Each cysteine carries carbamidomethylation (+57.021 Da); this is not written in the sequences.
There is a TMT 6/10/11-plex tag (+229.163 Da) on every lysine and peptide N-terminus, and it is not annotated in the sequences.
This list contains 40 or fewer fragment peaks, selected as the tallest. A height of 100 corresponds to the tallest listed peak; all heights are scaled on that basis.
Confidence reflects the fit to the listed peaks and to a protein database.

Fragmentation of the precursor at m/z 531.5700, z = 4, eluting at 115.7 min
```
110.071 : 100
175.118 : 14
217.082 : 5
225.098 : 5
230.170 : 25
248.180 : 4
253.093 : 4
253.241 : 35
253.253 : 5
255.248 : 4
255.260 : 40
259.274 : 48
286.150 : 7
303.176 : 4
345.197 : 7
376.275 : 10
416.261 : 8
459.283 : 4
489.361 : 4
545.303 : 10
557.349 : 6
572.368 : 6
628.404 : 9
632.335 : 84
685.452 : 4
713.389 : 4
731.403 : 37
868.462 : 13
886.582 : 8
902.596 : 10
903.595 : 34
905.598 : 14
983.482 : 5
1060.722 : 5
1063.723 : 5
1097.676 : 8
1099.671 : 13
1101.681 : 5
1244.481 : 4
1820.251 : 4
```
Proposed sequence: DKLLLVDHVSEIQR (prob. 99%)
Modifications: only the fixed ones
Molecular formula: C89[13C]8H165N23[15N]2O27
Calculated monoisotopic mass: 2122.2516 Da
Bonds covered: 9 of 13
Species: Mytilus galloprovincialis
Observed mass: 2122.251 Da
Residues whose order the peaks leave open: K2-V6
Fragment ions:
```
110.071 : 100 = imm(H)
175.118 : 14 = y1
217.082 : 5 = internal SE
225.098 : 5 = internal DH-CO
230.170 : 25 = tag ion
248.180 : 4 = unassigned
253.093 : 4 = internal DH
253.241 : 35 = unassigned
253.253 : 5 = unassigned
255.248 : 4 = unassigned
255.260 : 40 = unassigned
259.274 : 48 = unassigned
286.150 : 7 = y2-NH3
303.176 : 4 = y2
345.197 : 7 = b1
376.275 : 10 = unassigned
416.261 : 8 = y3
459.283 : 4 = unassigned
489.361 : 4 = unassigned
545.303 : 10 = y4
557.349 : 6 = unassigned
572.368 : 6 = unassigned
628.404 : 9 = b7^2+
632.335 : 84 = y5
685.452 : 4 = unassigned
713.389 : 4 = y6-H2O
731.403 : 37 = y6
868.462 : 13 = y7
886.582 : 8 = unassigned
902.596 : 10 = unassigned
903.595 : 34 = unassigned
905.598 : 14 = unassigned
983.482 : 5 = y8
1060.722 : 5 = unassigned
1063.723 : 5 = unassigned
1097.676 : 8 = unassigned
1099.671 : 13 = unassigned
1101.681 : 5 = unassigned
1244.481 : 4 = unassigned
1820.251 : 4 = unassigned
```

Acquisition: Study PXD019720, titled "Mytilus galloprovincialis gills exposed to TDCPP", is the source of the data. The sample derives from Mytilus galloprovincialis. Conditions of this sample: run type: fraction series; material: gills; mixed conditions: control, solvent control (acetone) and TDCPP 10 µg/L at 7 and 28 days; extract: high pH reversed-phase peptide fraction; fraction: fraction 6. The protease used was trypsin. Spectrometer: LTQ Orbitrap Elite.